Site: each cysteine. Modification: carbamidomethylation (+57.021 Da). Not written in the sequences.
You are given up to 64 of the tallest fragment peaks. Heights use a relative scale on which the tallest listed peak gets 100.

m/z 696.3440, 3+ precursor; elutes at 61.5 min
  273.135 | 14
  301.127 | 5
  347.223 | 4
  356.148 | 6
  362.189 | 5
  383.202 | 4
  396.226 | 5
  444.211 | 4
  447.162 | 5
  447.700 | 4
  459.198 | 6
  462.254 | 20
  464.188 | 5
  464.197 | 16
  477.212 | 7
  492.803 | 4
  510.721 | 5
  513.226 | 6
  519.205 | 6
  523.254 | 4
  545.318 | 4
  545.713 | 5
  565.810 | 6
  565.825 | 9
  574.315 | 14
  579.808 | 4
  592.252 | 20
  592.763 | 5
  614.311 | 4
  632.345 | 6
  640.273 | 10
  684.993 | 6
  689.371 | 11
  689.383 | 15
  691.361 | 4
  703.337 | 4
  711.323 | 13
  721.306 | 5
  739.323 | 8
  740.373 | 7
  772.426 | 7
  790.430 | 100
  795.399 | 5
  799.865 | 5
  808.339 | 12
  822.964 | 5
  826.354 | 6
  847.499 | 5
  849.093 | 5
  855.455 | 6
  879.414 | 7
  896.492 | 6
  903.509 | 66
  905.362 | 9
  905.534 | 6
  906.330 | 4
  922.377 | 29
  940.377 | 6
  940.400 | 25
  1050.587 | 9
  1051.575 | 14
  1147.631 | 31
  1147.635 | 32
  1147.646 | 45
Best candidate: NWYQFSNPFLTNLDLSK - 0.99
Chemical formula: C98H139N23O28; Monoisotopic mass: 2086.0160 Da; Error: -2.8 ppm; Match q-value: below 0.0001; Precursor neutral mass: 2086.010 Da; Order not shown by the fragments: N1-W2, N12-L13, L15-K17
Interpreted peaks:
y3+: 347.223
y4+: 462.254
y6+: 689.383
y7+: 790.430
y8+: 903.509
y9+: 1050.587
y10+: 1147.635
y10++: 574.315
b2+: 301.127
b3+: 464.197
b4+: 592.252
b5+: 739.323
b6+: 826.354
b7+: 940.400
y7-H2O+: 772.426
y10-NH3++: 565.810
b3-NH3+: 447.162
b5-H2O+: 721.306
b6-H2O+: 808.339
b7-H2O+: 922.377
a2+: 273.135
a5+: 711.323
int(TNLD): 444.211
int(QFSN): 477.212

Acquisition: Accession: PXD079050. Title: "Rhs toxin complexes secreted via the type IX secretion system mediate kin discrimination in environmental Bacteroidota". Biological source: Chryseobacterium nematophagum. Digestion protease: trypsin. Data were collected on timsTOF HT.